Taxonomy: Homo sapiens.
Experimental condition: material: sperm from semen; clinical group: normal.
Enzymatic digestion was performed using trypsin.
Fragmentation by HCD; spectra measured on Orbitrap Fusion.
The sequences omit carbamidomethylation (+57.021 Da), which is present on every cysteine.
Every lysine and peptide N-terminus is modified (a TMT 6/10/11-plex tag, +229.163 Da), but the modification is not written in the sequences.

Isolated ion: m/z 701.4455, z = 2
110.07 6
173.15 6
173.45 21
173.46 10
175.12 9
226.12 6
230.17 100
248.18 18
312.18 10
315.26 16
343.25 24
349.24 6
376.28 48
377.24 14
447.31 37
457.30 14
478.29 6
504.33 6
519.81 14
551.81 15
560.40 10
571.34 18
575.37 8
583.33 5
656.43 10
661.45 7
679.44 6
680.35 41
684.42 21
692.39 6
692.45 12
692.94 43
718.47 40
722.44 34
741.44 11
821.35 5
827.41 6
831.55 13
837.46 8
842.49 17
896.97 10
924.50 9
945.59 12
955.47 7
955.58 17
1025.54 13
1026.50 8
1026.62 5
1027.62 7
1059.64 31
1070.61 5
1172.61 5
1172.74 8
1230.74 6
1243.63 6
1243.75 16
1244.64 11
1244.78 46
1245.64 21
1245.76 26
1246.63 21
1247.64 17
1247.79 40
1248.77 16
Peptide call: INNLGTIAK 0.99
Modifications: only the fixed ones
Molecular formula: C57[13C]8H114N14[15N]2O17
Mass error: +0.5 ppm
Matched intensity: 46%
Bond coverage: 8 of 8
Cleavage: one end was not made by the enzyme
Residues whose order the peaks leave open: none
Annotation: intact tag (230.17) | a1 (315.26) | b1 (343.25) | y1 (376.28) | y2 (447.31) | b2 (457.30) | y3 (560.40) | b3 (571.34) | y4 (661.45) | b4 (684.42) | prec-NH3 2+ (692.94) | y5 (718.47) | b5 (741.44) | y6 (831.55) | b6 (842.49) | y7 (945.59) | b7 (955.58) | b8 (1026.62) | b8 isotope (1027.62) | y8 (1059.64)